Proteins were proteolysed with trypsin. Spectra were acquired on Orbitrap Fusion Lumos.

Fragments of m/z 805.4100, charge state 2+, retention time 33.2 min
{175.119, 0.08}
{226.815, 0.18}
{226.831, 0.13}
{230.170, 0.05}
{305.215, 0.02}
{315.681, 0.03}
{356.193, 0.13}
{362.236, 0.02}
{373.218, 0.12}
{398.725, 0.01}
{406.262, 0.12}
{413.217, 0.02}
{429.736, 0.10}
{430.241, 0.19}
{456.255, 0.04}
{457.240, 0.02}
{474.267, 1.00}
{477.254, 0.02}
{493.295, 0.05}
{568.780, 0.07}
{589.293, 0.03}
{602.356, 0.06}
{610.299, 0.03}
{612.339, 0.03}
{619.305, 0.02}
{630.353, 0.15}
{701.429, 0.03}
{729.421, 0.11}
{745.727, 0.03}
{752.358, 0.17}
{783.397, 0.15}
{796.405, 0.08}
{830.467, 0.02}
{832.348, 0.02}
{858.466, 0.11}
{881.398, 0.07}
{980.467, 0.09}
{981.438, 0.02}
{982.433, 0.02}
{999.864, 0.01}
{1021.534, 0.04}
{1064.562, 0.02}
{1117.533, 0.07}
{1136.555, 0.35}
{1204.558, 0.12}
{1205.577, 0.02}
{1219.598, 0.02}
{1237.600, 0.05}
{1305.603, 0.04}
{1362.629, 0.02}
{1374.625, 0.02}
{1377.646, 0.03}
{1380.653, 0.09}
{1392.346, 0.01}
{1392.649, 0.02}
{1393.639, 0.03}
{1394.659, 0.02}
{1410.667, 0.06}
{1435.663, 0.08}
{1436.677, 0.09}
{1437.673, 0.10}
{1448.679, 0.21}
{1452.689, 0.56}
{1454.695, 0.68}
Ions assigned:
m/z 175.119: y1 +R
m/z 373.218: y3 +PT
m/z 474.267: y4 +T
m/z 589.293: y5 +D
m/z 752.358: y6 +Y
m/z 881.398: y7 +E
m/z 980.467: y8 +V
m/z 1117.533: y9 +H
m/z 1204.558: y10 +S
m/z 406.262: b1 +[TMTpro]-T
m/z 493.295: b2 +S
m/z 630.353: b3 +H
m/z 729.421: b4 +V
m/z 858.466: b5 +E
m/z 429.736: b5²⁺
m/z 1021.534: b6 +Y
m/z 1136.555: b7 +D
m/z 568.780: b7²⁺
m/z 1237.600: b8 +T
m/z 619.305: b8²⁺
m/z 356.193: y3-NH3
m/z 456.255: y4-H2O
m/z 457.240: y4-NH3
m/z 612.339: b3-H2O
m/z 1219.598: b8-H2O
m/z 610.299: b8-H2O²⁺
m/z 602.356: a3
m/z 701.429: a4
m/z 830.467: a5
m/z 796.405: parent-H2O²⁺
m/z 305.215: cleaved tag
Potential peptides:
- [TMTpro]-TSHVEYDTPTR, probability 0.99
Molecular formula: C63[13C]7H109N17[15N]2O24
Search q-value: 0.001
Precursor neutral mass: 1608.805 Da
Specificity: one end was not made by the enzyme
Order not fixed by the main ion series: P9-T10